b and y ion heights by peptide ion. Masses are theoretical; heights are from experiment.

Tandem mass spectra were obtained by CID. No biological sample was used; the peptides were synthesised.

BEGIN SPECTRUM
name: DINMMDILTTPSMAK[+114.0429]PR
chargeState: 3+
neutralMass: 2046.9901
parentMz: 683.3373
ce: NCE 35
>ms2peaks
229.118[13.00] b2
272.172[7.00] y2
343.161[20.00] b3
358.697[2.00] y5++
402.213[1.00] y6++
450.740[26.00] y7++
474.202[14.00] b4
501.263[23.00] y8++
514.310[7.00] y3
551.787[10.00] y9++
585.347[7.00] y4
605.242[8.00] b5
608.329[25.00] y10++
664.871[26.00] y11++
716.387[3.00] y5
720.269[3.00] b6
722.385[46.00] y12++
787.905[49.00] y13++
803.419[4.00] y6
833.353[6.00] b7
853.425[45.00] y14++
888.920[2.00] b15++
900.472[25.00] y7
910.447[100.00] y15++
946.437[4.00] b8
966.989[1.00] y16++
1001.520[4.00] y8
1047.485[5.00] b9
1102.567[4.00] y9
1148.533[2.00] b10
1215.651[1.00] y10
END SPECTRUM

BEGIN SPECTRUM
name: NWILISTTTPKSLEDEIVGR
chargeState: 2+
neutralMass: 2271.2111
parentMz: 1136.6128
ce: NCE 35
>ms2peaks
414.214[18.99] b3
444.293[4.00] y4
527.298[12.00] b4
573.336[23.00] y5
640.382[7.00] b5
688.362[9.00] y6
727.414[3.00] b6
728.414[1.00] b13++
773.410[3.00] y14++
817.405[18.01] y7
828.461[2.00] b7
873.468[11.00] y16++
930.489[28.00] y8
971.512[1.00] b17++
986.552[20.00] y18++
1017.521[17.00] y9
1030.557[1.00] b9
1079.591[4.00] y19++
1127.609[15.00] b10
1145.616[3.00] y10
1242.669[100.00] y11
1342.737[2.00] b12
1343.717[37.99] y12
1444.764[32.01] y13
1455.821[2.00] b13
1545.812[27.00] y14
1584.863[4.00] b14
1632.844[64.99] y15
1699.890[16.00] b15
1745.928[20.00] y16
1828.933[3.00] b16
1859.012[12.00] y17
1942.017[2.00] b17
1972.096[1.00] y18
END SPECTRUM

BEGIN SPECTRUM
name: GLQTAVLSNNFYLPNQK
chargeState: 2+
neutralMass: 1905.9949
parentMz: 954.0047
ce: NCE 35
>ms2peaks
389.214[3.00] y3
471.256[3.00] b5
486.267[100.00] y4
570.325[5.00] b6
599.351[36.01] y5
683.409[8.00] b7
762.414[18.01] y6
770.441[4.00] b8
884.484[2.00] b9
909.483[7.00] y7
998.527[3.00] b10
1023.526[7.00] y8
1137.569[11.00] y9
1145.595[10.00] b11
1224.601[23.00] y10
1308.658[20.00] b12
1337.685[15.00] y11
1421.742[60.99] b13
1436.753[7.00] y12
1632.838[1.00] b15
1760.897[1.00] b16
END SPECTRUM

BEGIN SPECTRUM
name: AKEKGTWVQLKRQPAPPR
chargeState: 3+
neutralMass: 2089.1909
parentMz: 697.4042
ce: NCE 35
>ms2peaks
329.182[5.00] b3
369.224[1.00] y3
411.241[2.00] y7++
457.277[4.00] b4
475.288[1.00] y8++
531.830[2.00] y9++
537.314[4.00] y5
595.859[3.00] y10++
645.394[8.00] y11++
665.373[3.00] y6
713.420[2.00] b12++
738.433[13.00] y12++
777.449[4.00] b13++
788.957[12.00] y13++
801.425[1.00] b7
817.468[100.00] y14++
861.494[3.00] b15++
881.515[56.98] y15++
946.037[87.01] y16++
958.547[1.00] b17++
END SPECTRUM

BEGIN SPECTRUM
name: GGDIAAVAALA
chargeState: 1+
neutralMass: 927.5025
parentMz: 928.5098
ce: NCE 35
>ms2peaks
584.304[4.00] b7
655.341[6.00] b8
726.378[34.01] b9
839.462[100.00] b10
871.488[1.00] y10
END SPECTRUM

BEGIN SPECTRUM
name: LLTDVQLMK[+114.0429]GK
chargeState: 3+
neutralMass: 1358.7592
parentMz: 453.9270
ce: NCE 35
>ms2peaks
204.134[4.00] y2
227.175[11.00] b2
289.160[4.00] y4++
345.702[6.00] y5++
409.731[2.00] y6++
443.250[2.00] b4
446.272[12.00] y3
459.265[1.00] y7++
516.779[2.00] y8++
542.318[4.00] b5
567.303[100.00] y9++
577.313[15.00] y4
578.823[5.00] b9++
623.845[8.00] y10++
670.377[6.00] b6
690.397[10.00] y5
783.461[3.00] b7
END SPECTRUM

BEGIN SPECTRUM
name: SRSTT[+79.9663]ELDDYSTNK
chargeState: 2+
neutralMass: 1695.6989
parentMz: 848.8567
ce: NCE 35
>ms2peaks
244.140[5.00] b2
261.156[7.00] y2
331.172[4.00] b3
362.203[7.00] y3
432.220[9.00] b4
449.235[22.00] y4
478.222[1.00] y8++
485.698[3.00] b8++
543.211[2.00] b9++
612.299[100.00] y5
613.234[26.00] b5
683.774[7.00] y11++
718.782[2.00] b12++
727.326[66.02] y6
742.277[21.00] b6
775.804[13.00] b13++
805.341[8.00] y13++
842.353[5.00] y7
855.361[2.00] b7
955.437[31.01] y8
970.388[37.01] b8
1084.479[60.01] y9
1085.415[85.99] b9
1248.478[31.01] b10
1265.493[5.00] y10
1335.510[3.00] b11
1366.541[2.00] y11
1436.558[4.00] b12
1453.573[13.00] y12
1550.601[6.00] b13
END SPECTRUM

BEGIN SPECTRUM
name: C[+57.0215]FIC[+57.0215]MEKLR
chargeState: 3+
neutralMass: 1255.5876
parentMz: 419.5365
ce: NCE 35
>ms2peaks
175.119[9.75] y1
208.653[1.22] y3++
288.203[8.54] y2
308.106[10.97] b2
338.694[7.32] y5++
475.252[100.00] y7++
541.745[1.22] b8++
545.341[9.75] y4
548.786[30.49] y8++
581.221[2.44] b4
676.381[4.88] y5
END SPECTRUM

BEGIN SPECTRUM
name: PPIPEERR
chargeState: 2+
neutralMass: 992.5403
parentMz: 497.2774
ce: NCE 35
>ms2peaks
175.119[43.68] y1
195.113[5.75] b2
308.197[33.33] b3
331.220[40.23] y2
343.683[25.29] y5++
400.225[19.54] y6++
405.250[2.30] b4
410.222[2.30] b7++
448.751[100.00] y7++
460.263[25.29] y3
534.292[27.59] b5
589.305[2.30] y4
663.335[60.94] b6
686.358[68.95] y5
799.442[8.04] y6
819.436[64.36] b7
896.495[6.90] y7
END SPECTRUM

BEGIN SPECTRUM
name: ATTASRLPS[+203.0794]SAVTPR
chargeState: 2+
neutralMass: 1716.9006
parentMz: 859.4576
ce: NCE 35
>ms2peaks
272.172[12.00] y2
345.177[3.00] b4
373.219[5.00] y3
399.727[5.00] b8++
432.209[2.00] b5
472.288[4.00] y4
509.264[1.00] y8++
543.325[11.00] y5
544.783[3.00] b9++
565.806[9.00] y9++
588.310[42.99] b6
623.817[4.00] b11++
630.357[4.00] y6
643.857[8.00] y10++
673.352[14.00] b12++
687.373[12.00] y11++
701.394[29.00] b7
722.891[18.99] y12++
723.875[5.00] b13++
772.402[3.00] b14++
773.415[15.00] y13++
798.447[6.00] b8
823.939[9.00] y14++
920.468[5.00] y7
1017.521[100.00] y8
1088.558[2.00] b9
1130.605[73.00] y9
1175.590[6.00] b10
1246.627[10.00] b11
1345.696[20.00] b12
1446.743[31.01] b13
1543.796[4.00] b14
END SPECTRUM

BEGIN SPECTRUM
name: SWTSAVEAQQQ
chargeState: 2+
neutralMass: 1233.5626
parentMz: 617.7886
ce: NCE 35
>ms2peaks
274.119[2.00] b2
275.135[5.00] y2
375.166[3.00] b3
403.194[5.00] y3
462.198[2.00] b4
474.231[33.01] y4
533.235[9.00] b5
603.273[100.00] y5
632.304[56.98] b6
702.342[13.00] y6
761.346[26.00] b7
773.379[3.00] y7
832.384[7.00] b8
860.411[8.00] y8
960.442[10.00] b9
961.458[5.00] y9
1088.501[7.00] b10
END SPECTRUM

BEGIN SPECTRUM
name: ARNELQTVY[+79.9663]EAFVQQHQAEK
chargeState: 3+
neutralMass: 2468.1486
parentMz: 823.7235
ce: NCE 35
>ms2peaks
276.155[12.00] y2
292.661[3.00] b5++
306.659[3.00] y5++
342.188[6.00] b3
347.193[10.00] y3
356.690[5.00] b6++
370.688[5.00] y6++
407.214[8.00] b7++
434.717[11.00] y7++
456.749[10.00] b8++
471.231[14.00] b4
475.251[21.00] y4
484.251[13.00] y8++
557.786[32.01] y9++
578.263[28.00] b9++
584.315[20.00] b5
593.304[21.00] y10++
612.310[45.00] y5
642.785[39.99] b10++
657.826[31.01] y11++
678.303[21.00] b11++
712.374[39.99] b6
740.369[100.00] y6
751.837[25.00] b12++
779.340[74.02] y12++
801.372[73.00] b13++
813.421[29.00] b7
828.875[3.00] y13++
865.401[56.01] b14++
868.427[75.98] y7
879.398[22.00] y14++
912.490[66.99] b8
929.430[14.00] b15++
943.428[11.00] y15++
967.496[66.99] y8
997.960[17.00] b16++
999.970[25.00] y16++
1061.989[21.00] b17++
1064.491[5.00] y17++
1097.507[39.99] b18++
1114.564[42.99] y9
1121.512[15.00] y18++
1155.519[20.00] b9
1162.029[81.98] b19++
1185.601[23.00] y10
1199.563[22.00] y19++
1284.562[12.00] b10
1314.644[8.00] y11
1355.599[36.01] b11
1502.667[13.00] b12
1557.673[7.00] y12
1601.736[8.00] b13
1729.795[1.00] b14
1857.853[3.00] b15
END SPECTRUM

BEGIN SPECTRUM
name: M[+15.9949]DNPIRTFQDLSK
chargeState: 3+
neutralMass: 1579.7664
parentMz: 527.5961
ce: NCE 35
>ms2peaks
234.145[2.22] y2
263.070[20.00] b2
347.229[13.33] y3
372.179[6.67] b6++
377.113[15.55] b3
422.703[4.44] b7++
462.256[8.89] y4
496.237[6.67] b8++
497.769[35.55] y8++
554.311[4.44] y9++
560.266[2.22] b9++
587.249[2.22] b5
590.314[31.10] y5
602.838[93.31] y10++
617.780[8.89] b10++
659.859[100.00] y11++
717.838[42.21] b12++
737.383[4.44] y6
838.430[8.89] y7
END SPECTRUM